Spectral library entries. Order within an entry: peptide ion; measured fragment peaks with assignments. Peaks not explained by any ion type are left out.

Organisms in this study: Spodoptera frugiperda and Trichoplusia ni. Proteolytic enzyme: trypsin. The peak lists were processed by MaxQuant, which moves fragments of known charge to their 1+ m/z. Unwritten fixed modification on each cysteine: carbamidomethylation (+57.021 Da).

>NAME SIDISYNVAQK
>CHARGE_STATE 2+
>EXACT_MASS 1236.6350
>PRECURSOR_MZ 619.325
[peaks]
129.102[19%] = y1-18
130.086[10%] = y1-17
136.076[68%] = imm Y
147.113[16%] = y1
173.129[100%] = a2
201.123[40%] = b2
229.118[6%] = int. ID
258.144[7%] = y2-17
275.171[5%] = y2
316.150[25%] = b3
346.208[12%] = y3
365.146[7%] = int. SYN
559.322[5%] = y5
722.387[5%] = y6
809.414[15%] = y7
1037.526[10%] = y9
END
Reliability: 0.99

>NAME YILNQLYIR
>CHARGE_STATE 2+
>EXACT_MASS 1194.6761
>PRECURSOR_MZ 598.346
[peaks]
136.076[100%] = imm Y
175.119[25%] = y1
249.160[88%] = a2
277.155[24%] = b2
451.266[13%] = y3
564.351[11%] = y4
692.411[12%] = y5
806.452[37%] = y6
919.540[74%] = y7
END
Reliability: 0.99